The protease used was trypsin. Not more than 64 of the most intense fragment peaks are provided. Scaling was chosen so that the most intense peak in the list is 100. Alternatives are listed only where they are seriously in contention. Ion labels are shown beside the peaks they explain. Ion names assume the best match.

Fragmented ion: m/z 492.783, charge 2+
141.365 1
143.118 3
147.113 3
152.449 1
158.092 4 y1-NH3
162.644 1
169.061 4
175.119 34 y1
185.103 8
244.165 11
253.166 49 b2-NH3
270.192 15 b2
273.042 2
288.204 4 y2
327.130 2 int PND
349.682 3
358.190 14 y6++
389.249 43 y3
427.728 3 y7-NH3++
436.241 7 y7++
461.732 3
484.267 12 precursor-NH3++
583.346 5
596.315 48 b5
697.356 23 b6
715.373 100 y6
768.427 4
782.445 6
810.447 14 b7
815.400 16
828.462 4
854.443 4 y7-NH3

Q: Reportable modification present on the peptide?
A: No, nothing to report.

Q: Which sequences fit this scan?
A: IRPNDTIR
Chance of being right: 99%
Could also be: none

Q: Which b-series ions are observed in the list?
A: b2, b5, b6 and b7.

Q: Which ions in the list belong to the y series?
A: y1, y2, y3, y6 and y7.

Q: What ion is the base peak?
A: The peak at m/z 715.373 is assigned to y6, which represents the last 6 residues (PNDTIR), charge 1+.